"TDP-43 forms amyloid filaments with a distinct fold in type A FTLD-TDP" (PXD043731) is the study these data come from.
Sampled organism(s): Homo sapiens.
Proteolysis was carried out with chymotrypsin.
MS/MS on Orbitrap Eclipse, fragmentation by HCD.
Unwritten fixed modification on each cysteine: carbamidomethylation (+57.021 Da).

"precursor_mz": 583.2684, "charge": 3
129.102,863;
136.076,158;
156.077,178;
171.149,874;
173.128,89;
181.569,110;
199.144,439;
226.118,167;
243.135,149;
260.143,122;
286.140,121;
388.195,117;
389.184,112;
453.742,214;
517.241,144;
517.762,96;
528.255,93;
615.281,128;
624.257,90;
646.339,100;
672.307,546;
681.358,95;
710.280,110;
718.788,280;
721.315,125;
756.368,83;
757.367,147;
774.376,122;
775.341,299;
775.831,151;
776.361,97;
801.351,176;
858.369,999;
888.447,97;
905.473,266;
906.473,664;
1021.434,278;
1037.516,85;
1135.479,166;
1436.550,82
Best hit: VVIGDENYGEGSSREH (almost certain, 99%)
Modified residues: none
Calculated monoisotopic mass: 1746.7809 Da
Backbone bonds with an ion: 10 of 15
Protein's organism: Homo sapiens
Residues the ladder does not order: G4-E6, S13-E15
Explained peaks: 156.077 -> y1, 528.255 -> y4, 615.281 -> y5, 672.307 -> y6, 801.351 -> y7, 858.369 -> y8, 1021.434 -> y9, 1135.479 -> y10, 718.788 -> y13++, 199.144 -> b2, 624.257 -> y11-NH3++, 710.280 -> y13-NH3++, 171.149 -> a2, 286.140 -> internal-IGD, 388.195 -> internal-GSSR, 136.076 -> imm. Y